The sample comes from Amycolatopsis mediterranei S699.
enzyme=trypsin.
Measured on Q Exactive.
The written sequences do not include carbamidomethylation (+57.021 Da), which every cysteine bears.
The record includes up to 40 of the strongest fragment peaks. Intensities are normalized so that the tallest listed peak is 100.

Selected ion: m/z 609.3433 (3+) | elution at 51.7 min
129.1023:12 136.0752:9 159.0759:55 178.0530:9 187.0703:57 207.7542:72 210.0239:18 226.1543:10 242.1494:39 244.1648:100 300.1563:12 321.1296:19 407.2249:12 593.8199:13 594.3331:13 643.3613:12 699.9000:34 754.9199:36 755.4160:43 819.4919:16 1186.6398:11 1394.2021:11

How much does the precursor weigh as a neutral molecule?
Taking the proton mass 1.00728 off the m/z and then multiplying by 3 gives 1825.008 Da.

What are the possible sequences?
DALQLVTEHVTVLYPK
Assignment confidence: very strong

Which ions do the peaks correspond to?
129.1023 [y(1)-H2O], 136.0752 [imm. Y], 159.0759 [a(2)], 187.0703 [b(2)], 226.1543 [y(2)-H2O], 242.1494 [internal-LQ], 244.1648 [y(2)], 300.1563 [b(3)], 407.2249 [y(3)], 593.8199 [y(10)++], 643.3613 [y(11)++], 699.9000 [y(12)++], 754.9199 [y(13)-H2O++], 755.4160 [y(13)-NH3++], 819.4919 [y(7)], 1186.6398 [y(10)]

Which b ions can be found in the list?
b2 and b3.

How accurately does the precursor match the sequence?
Error in ppm: +5.2 (calculated m/z 609.3401).

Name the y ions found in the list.
y2, y3, y7, y10, y11 and y12.